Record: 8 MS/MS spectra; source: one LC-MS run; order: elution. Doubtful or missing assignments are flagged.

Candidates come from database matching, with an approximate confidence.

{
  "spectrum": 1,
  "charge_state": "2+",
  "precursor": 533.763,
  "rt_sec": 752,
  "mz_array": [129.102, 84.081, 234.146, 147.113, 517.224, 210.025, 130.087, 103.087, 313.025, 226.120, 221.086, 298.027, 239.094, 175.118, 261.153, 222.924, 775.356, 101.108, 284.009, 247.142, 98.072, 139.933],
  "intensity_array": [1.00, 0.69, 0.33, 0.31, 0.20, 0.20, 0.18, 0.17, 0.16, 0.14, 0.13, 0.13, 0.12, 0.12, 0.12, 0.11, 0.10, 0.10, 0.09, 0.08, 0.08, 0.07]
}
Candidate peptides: {"KYGQEEANK": "85%", "another sequence or form": "15%"}
Source protein: Glucose-6-phosphate isomerase (pgi, Q04IA2)
Residues the ladder does not order: K1-Y2, G3-A7
Peaks accounted for: 84.081 immonium K-NH3 | 101.108 a1 | 129.102 y1-H2O | 130.087 y1-NH3 | 147.113 y1 | 261.153 y2 | 775.356 y7

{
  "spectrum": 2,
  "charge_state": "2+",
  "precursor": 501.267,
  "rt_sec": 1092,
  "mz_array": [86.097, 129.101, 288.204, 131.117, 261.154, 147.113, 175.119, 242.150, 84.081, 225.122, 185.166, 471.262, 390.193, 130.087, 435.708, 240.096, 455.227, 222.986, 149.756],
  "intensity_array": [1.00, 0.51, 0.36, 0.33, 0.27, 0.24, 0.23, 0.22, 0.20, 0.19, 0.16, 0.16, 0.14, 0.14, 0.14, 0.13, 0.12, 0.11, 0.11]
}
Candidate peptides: {"LQQELENK": "65%", "another sequence or form": "35%"}
Peaks accounted for: 84.081 immonium K-NH3 | 86.097 immonium L/I | 129.101 y1-H2O | 130.087 y1-NH3 | 147.113 y1 | 225.122 b2-NH3 | 242.150 b2 | 261.154 y2 | 390.193 y3

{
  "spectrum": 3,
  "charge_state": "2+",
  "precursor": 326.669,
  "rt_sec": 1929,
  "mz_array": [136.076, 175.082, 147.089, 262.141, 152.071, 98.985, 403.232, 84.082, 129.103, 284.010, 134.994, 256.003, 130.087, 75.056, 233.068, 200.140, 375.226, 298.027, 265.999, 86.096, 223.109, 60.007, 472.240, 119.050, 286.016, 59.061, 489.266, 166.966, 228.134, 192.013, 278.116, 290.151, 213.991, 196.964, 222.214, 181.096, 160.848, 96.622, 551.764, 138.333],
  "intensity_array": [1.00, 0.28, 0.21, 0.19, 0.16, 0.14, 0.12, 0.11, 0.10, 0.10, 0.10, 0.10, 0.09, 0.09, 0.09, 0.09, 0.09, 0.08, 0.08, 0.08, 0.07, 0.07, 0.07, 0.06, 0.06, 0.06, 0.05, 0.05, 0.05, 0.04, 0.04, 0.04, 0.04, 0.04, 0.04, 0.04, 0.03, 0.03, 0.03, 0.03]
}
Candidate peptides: no confident match

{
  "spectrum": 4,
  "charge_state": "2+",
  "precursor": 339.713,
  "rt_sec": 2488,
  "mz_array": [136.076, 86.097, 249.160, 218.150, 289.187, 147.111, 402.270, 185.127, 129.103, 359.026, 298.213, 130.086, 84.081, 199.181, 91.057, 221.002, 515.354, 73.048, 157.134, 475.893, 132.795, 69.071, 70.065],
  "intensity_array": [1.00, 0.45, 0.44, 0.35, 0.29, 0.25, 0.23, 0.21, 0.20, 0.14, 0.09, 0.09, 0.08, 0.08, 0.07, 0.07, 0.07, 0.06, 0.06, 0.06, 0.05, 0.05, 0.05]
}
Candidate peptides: no peptide assigned

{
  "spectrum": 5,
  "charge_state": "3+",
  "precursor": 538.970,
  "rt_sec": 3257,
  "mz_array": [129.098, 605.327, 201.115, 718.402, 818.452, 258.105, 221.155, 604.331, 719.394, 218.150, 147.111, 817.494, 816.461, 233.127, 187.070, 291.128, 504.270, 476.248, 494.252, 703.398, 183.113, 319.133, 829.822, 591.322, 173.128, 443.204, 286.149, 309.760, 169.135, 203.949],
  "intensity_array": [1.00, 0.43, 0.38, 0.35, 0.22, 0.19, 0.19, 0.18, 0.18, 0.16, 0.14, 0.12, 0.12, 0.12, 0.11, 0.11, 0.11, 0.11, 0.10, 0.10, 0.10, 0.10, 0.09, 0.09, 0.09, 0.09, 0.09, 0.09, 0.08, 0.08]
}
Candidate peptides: {"VKEAELELVKEEAK": "90%"}
Source protein: Choline binding protein A (cbpA, A0A0H2ZLS0)
Residues the ladder does not order: V1-L8, K10-E12
Peaks accounted for: 147.111 y1 | 218.150 y2 | 604.331 y5 | 703.398 y6

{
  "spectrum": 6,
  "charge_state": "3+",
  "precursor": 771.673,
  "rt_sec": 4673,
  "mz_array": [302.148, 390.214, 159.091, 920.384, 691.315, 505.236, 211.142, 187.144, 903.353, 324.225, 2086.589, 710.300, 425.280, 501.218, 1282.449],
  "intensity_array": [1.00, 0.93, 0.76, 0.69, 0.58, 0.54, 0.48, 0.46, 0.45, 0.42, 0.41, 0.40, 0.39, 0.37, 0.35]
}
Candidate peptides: {"YPIITIEDGM(ox)DENDWDGWK": "60%", "another sequence or form": "40%"}
Peaks accounted for: 159.091 immonium W | 211.142 internal PI | 324.225 internal PII | 390.214 y3 | 505.236 y4 | 691.315 y5 | 903.353 y7-NH3 | 920.384 y7

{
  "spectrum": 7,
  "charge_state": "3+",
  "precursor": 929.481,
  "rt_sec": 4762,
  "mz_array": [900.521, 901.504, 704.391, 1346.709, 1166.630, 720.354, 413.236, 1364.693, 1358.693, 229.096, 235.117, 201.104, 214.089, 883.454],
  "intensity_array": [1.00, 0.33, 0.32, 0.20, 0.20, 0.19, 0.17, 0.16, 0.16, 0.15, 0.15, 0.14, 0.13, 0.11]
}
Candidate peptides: {"LGEIITPHGTFPTPMFM(ox)PVGTQATVK": "30%", "LGEIITPHGTFPTPM(ox)FMPVGTQATVK": "25%", "another sequence or form": "45%"}
Peaks accounted for, assuming the first: 235.117 internal PH | 413.236 b4 | 704.391 y7 | 900.521 y9 | 1166.630 b11 | 1346.709 b13-H2O

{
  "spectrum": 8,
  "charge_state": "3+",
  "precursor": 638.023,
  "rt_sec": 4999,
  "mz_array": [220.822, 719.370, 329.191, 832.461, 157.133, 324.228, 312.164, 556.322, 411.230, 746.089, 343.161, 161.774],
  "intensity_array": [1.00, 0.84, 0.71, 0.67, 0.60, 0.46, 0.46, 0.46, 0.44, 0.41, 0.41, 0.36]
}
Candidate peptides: {"AIADASDLPIIIYNIPGR": "60%", "another sequence or form": "40%"}
Peaks accounted for: 157.133 a2 | 312.164 y3-NH3 | 324.228 internal LPI | 329.191 y3 | 556.322 y5 | 719.370 y6 | 832.461 y7

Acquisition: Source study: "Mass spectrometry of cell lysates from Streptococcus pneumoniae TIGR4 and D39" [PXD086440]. The study's record names Streptococcus pneumoniae TIGR4 and Streptococcus pneumoniae D39. Sample details: strain: D39; genotype: wild type; material: cell lysate; extract: size-exclusion fractions 4-5, >10 kDa, SDS-PAGE band. For digestion, trypsin was used. Data were collected on Q Exactive HF.